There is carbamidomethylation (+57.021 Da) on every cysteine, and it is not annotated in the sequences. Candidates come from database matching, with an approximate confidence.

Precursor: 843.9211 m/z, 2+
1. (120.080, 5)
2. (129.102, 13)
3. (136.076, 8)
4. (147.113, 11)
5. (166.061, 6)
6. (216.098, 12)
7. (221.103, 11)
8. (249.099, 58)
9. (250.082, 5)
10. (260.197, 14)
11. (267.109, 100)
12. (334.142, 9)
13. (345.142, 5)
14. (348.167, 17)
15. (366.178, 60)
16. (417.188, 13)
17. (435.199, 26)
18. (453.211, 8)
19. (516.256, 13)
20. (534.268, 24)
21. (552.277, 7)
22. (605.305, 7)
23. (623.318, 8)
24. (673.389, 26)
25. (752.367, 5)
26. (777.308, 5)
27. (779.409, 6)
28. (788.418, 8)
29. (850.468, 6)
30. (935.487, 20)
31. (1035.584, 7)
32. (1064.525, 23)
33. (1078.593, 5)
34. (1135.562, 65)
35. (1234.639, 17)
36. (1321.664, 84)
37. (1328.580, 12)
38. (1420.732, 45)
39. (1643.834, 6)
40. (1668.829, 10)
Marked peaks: 147.113 y1 | 260.197 y2 | 673.389 y6 | 788.418 y7 | 935.487 y8 | 1064.525 y9 | 1135.562 y10 | 1234.639 y11 | 1321.664 y12 | 1420.732 y13 | 779.409 y14 2+ | 267.109 b2 | 366.178 b3 | 453.211 b4 | 552.277 b5 | 623.318 b6 | 752.367 b7 | 1328.580 b12 | 129.102 y1-H2O | 249.099 b2-H2O | 348.167 b3-H2O | 435.199 b4-H2O | 534.268 b5-H2O | 605.305 b6-H2O | 120.080 imm(F)
Rank 1: EHVSVAEFDGQEVLK, probability 0.99
Modifications: none
Formula: C74H115N19O26
Mass error: +0.9 ppm
Intensity explained: 85%
Observed mass: 1685.828 Da

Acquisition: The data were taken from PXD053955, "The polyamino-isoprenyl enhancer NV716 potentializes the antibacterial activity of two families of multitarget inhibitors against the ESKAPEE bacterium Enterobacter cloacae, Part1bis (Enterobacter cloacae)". Species of origin: Enterobacter cloacae. Sample details: strain: ATCC 23355; material: cell lysate; extract: streptavidin enrichment of click-labelled proteins. Digestion: trypsin. Instrument used: Q Exactive Plus. Where isotope peaks gave a fragment's charge, it was converted to its singly charged m/z.